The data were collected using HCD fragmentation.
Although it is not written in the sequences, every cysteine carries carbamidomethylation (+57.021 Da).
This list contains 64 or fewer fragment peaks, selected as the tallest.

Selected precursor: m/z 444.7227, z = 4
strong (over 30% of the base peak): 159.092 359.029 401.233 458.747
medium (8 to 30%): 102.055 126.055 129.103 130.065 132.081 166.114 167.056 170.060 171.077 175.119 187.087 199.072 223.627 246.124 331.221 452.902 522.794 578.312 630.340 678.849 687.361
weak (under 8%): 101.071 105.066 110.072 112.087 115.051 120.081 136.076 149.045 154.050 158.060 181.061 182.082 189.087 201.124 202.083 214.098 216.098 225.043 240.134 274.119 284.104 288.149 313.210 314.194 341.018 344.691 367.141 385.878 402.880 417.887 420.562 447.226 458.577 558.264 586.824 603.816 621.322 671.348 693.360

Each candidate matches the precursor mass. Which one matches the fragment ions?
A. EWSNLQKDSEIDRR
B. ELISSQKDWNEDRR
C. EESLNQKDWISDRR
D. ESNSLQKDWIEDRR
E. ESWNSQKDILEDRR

Answer: E

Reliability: 0.99
Matched peaks: y1 (175.119), y2 (331.221), y2^2+ (166.114), y3^2+ (223.627), y4^2+ (288.149), y5^2+ (344.691), y6^2+ (401.233), y7^2+ (458.747), y8^2+ (522.794), y9^2+ (586.824), y10^2+ (630.340), y10^3+ (420.562), y11^2+ (687.361), y11^3+ (458.577), y2-H2O (313.210), y2-NH3 (314.194), y4-NH3 (558.264), y5-NH3 (671.348), y9-NH3^2+ (578.312), y11-NH3^2+ (678.849), b2-H2O (199.072), a1 (102.055), a2 (189.087), internal NS (202.083), internal SQ (216.098), internal SW-CO (246.124), internal SW (274.119), immonium Q (101.071), immonium R-NH3 (112.087), immonium W (159.092)